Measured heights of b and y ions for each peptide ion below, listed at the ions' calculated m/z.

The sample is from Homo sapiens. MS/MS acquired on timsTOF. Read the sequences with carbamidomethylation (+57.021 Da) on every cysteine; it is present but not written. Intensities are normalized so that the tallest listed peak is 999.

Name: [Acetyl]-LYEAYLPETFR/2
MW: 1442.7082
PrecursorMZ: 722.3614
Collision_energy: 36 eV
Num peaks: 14
319.165 466 b2
423.235 162 y3
448.208 816 b3
519.245 330 b4
552.278 246 y4
649.330 999 y5
682.308 220 b5
762.414 933 y6
795.392 492 b6
892.445 228 b7
925.478 253 y7
996.515 668 y8
1125.557 129 y9
1288.621 114 y10

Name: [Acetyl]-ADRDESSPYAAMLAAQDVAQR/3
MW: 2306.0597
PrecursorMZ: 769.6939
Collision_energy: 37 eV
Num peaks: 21
358.688 437 y6^2
394.206 337 y7^2
473.283 241 y4
532.220 582 b9^2
567.739 337 b10^2
588.310 159 y5
603.257 999 b11^2
668.777 460 b12^2
716.369 238 y6
725.319 152 b13^2
752.883 311 y14^2
787.406 155 y7
796.357 179 b15^2
796.398 318 y15^2
803.317 179 b7
858.443 364 y8
971.527 208 y9
1063.433 136 b9
1102.567 251 y10
1205.507 205 b11
1520.669 142 b14

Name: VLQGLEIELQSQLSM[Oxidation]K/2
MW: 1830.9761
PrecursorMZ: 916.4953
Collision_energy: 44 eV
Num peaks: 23
294.148 577 y2
341.218 967 b3
381.180 602 y3
398.240 250 b4
494.264 525 y4
511.324 999 b5
622.323 333 y5
640.366 839 b6
709.355 480 y6
753.451 743 b7
837.413 640 y7
882.493 519 b8
950.498 717 y8
995.577 775 b9
1079.540 884 y9
1123.636 403 b10
1192.624 378 y10
1210.668 173 b11
1321.667 980 y11
1338.726 378 b12
1434.751 410 y12
1491.772 307 y13
1619.831 333 y14

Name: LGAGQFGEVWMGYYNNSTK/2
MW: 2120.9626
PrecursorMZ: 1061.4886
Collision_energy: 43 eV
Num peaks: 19
248.160 320 y2
335.193 371 y3
427.230 459 b5
563.278 276 y5
574.298 986 b6
726.342 270 y6
760.362 999 b8
859.431 364 b9
889.405 371 y7
946.427 478 y8
1045.510 383 b10
1077.467 383 y9
1176.551 478 b11
1263.546 245 y10
1362.615 484 y11
1396.635 440 b13
1491.657 320 y12
1548.679 320 y13
1695.747 276 y14

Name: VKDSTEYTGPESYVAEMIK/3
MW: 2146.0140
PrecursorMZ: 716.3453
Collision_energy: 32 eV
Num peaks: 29
343.198 219 b3
391.237 999 y3
427.228 487 y7^2
462.719 572 b8^2
520.280 388 y4
531.277 259 b5
583.792 393 y10^2
591.317 154 y5
604.278 134 b11^2
612.302 825 y11^2
647.794 512 b12^2
660.320 244 b6
662.826 686 y12^2
690.385 403 y6
744.358 184 y13^2
814.378 209 b15^2
823.383 626 b7
853.449 388 y7
859.403 298 y15^2
924.431 303 b8
940.481 422 y8
960.433 174 y17^2
981.452 403 b9
1000.961 308 b18^2
1024.480 253 y18^2
1069.523 318 y9
1166.576 278 y10
1223.598 403 y11
1294.580 268 b12

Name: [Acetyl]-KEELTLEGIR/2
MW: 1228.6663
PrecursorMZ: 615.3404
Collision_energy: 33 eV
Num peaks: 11
288.203 375 y2
345.224 859 y3
429.198 617 b3
542.282 742 b4
587.351 720 y5
688.399 999 y6
756.414 632 b6
801.483 749 y7
930.525 903 y8
942.478 235 b8
1059.568 624 y9

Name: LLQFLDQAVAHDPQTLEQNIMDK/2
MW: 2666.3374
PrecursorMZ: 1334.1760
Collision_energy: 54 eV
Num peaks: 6
506.264 509 y4
877.408 999 y7
929.509 450 b8
1099.615 274 b10
1316.651 979 y11
1351.700 343 b12